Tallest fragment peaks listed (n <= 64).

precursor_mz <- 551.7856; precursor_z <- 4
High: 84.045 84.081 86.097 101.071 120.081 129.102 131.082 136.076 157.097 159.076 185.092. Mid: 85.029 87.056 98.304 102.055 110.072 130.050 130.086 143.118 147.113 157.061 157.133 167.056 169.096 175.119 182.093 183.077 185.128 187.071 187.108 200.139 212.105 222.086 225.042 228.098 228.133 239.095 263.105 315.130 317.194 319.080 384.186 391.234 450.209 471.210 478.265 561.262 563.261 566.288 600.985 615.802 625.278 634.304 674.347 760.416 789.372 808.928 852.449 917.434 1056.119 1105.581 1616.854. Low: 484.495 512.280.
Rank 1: SASSAPSPSQAKPSSEKVSPFK
Match confidence: 0.90
Modified residues: none; Formula: C95H154N26O34; Mass error: +0.6 ppm; Observed mass: 2203.113 Da
Annotation:
a2	131.082
y1-H2O	129.102
immonium E-H2O	84.045
immonium K-NH3	84.081
immonium Q	101.071
b2	159.076
immonium F	120.081
y15^2+	808.928
immonium E	102.055
y1	147.113
y10	1105.581
b3-H2O	228.098
y1-NH3	130.086
y15	1616.854
y16^2+	852.449
y3	391.234
b4-H2O	315.130
internal-PSQA	384.186
y4	478.265
y17^3+	600.985
y14^2+	760.416
internal-PSQAK	512.280

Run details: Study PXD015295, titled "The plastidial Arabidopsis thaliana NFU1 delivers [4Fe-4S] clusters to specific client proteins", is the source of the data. Taxonomy: Arabidopsis thaliana. Experimental condition: material: seedlings; time: 14 days; extract: anti-GFP co-immunoprecipitate. Protease used: trypsin. Acquisition instrument: Q Exactive. Where isotope peaks gave a fragment's charge, it was converted to its singly charged m/z.